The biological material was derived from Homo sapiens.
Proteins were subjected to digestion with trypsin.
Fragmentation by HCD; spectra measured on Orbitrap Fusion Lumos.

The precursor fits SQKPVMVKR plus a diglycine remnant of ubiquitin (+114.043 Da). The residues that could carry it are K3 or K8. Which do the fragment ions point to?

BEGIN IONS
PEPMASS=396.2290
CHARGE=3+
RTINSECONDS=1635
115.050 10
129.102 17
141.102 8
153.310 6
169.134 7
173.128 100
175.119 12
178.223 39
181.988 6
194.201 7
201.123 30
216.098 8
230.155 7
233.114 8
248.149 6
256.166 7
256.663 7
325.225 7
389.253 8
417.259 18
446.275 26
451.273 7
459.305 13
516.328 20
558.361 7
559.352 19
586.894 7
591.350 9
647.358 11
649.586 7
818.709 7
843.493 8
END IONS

y2 at 417.259, y3 at 516.328 and y4 at 647.358 will fit K8 but will not fit K3. The location is K8: SQKPVMVK(gg)R.

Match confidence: near certain, 99%
Peak labels:
| m/z | ion |
|---|---|
| 175.119 | y1 |
| 216.098 | b2 |
| 417.259 | y2 |
| 516.328 | y3 |
| 647.358 | y4 |
| 843.493 | y6 |